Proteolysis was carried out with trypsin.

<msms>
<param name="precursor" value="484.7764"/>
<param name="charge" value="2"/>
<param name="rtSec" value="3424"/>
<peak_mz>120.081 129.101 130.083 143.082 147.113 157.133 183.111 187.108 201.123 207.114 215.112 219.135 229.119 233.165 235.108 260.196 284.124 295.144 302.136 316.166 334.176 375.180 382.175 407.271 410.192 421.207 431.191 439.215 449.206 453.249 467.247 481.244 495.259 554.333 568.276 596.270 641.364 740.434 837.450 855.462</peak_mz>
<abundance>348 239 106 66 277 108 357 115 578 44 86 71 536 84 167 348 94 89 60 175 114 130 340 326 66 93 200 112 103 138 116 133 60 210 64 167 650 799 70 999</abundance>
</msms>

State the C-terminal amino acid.
K = lysine.

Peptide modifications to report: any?
No modifications to list.

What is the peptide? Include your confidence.
LDVSFFIK
Certainty: 0.99

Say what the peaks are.
y7 855.462, y6 740.434, y5 641.364, a2 201.123, b2 229.119, immonium F 120.081, y2 260.196, int SFF 382.175, y1 147.113, y1-H2O 129.101, y4 554.333, int VSF-H2O 316.166, int SF 235.108, int VSFF 481.244, int VS 187.108, int VSF 334.176, int DVSF 449.206, int DVS-H2O 284.124, int FF 295.144, y7-H2O 837.450, int DVS 302.136, int SFFI 495.259, int SF-CO 207.114

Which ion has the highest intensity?
The peak at m/z 855.462 is the ion y7, which here means the last 7 residues (DVSFFIK), charge 1+.

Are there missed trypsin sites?
Missed cleavages: none.

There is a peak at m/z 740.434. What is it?
The peak at m/z 740.434 comes from y6, that is, the last 6 residues (VSFFIK), charge 1+.

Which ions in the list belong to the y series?
y1, y2, y4, y5, y6 and y7.